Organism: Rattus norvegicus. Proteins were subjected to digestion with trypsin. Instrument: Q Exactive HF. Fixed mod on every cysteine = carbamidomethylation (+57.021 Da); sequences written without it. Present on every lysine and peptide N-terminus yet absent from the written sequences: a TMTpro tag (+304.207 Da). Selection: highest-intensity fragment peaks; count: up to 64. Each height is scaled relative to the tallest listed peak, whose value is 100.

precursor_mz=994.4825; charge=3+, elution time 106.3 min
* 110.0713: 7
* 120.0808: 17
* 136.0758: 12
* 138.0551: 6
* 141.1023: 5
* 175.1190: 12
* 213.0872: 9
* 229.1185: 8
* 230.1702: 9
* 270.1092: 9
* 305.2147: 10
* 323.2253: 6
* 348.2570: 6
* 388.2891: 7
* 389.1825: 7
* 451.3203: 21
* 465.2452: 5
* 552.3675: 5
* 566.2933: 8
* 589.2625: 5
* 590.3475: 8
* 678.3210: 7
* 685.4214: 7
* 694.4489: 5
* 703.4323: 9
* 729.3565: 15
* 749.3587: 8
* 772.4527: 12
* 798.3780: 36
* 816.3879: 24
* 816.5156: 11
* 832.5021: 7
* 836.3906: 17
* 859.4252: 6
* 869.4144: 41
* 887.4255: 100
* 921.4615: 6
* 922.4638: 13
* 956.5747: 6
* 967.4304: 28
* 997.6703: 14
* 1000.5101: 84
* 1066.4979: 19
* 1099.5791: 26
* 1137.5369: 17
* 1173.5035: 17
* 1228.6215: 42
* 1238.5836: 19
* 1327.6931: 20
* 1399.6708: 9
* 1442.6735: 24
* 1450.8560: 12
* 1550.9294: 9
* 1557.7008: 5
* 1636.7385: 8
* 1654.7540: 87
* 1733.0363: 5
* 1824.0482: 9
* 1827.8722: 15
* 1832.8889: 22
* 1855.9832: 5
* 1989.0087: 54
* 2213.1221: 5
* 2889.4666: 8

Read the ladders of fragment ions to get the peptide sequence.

The 3+ precursor ion, m/z 994.4825, has neutral mass 2980.426 Da.

Starting from water plus a proton (19.018), the y series reads from the C-terminus:
y1 175.1190: +156.1012 = R
y(n) 678.3210: +503.2020 = a gap, not read here
y(n) 749.3587: +71.0377 = A
y(n) 836.3906: +87.0319 = S
y(n) 967.4304: +131.0398 = M
y(n) 1066.4979: +99.0675 = V
y(n) 1137.5369: +71.0390 = A
y(n) 1238.5836: +101.0467 = T
y(n) 1442.6735: +204.0899 = tentatively F + G, order unknown
y(n) 1557.7008: +115.0273 = D
y(n) 1654.7540: +97.0532 = P
MH+ minus the last y ion: 1326.68 = a gap, not read here

Series: b; read from: N-terminus; start: a proton (1.007):
b1 465.2452: +464.2379 = C(+57.02) with the terminal +304.21
b2 566.2933: +101.0481 = T
b3 729.3565: +163.0632 = Y
b4 816.3879: +87.0314 = S
b5 887.4255: +71.0376 = A
b6 1000.5101: +113.0846 = L/I
b7 1099.5791: +99.0690 = V
b8 1228.6215: +129.0424 = E
b9 1327.6931: +99.0716 = V

These steps get as far as CTYSALVEVPD<gap 204.0899>TAVMSA<gap 503.2020>R, leaving the gaps open. Read L as L or I.

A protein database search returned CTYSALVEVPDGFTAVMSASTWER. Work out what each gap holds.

The gap of 204.0899 is GF, calculated 204.090.
The gap of 503.2020 is STWE, calculated 503.202.
Its calculated mass is 2980.427 Da, and the precursor gives 2980.426.

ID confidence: 99%
Matched peaks: {"F immonium": 120.0808, "Y immonium": 136.0758, "y1": 175.1190, "internal PD": 213.0872, "internal VE": 229.1185, "internal PDG": 270.1092, "tag ion": 305.2147, "internal AVMS": 389.1825, "b1": 465.2452, "b2": 566.2933, "internal PDGFTA": 589.2625, "y5": 678.3210, "b3": 729.3565, "y6": 749.3587, "b4-18": 798.3780, "b4": 816.3879, "y7": 836.3906, "a5": 859.4252, "b5-18": 869.4144, "b5": 887.4255, "y8": 967.4304, "b6": 1000.5101, "y9": 1066.4979, "b7": 1099.5791, "y10": 1137.5369, "b8": 1228.6215, "y11": 1238.5836, "b9": 1327.6931, "y13": 1442.6735, "y14": 1557.7008, "y15-18": 1636.7385, "y15": 1654.7540}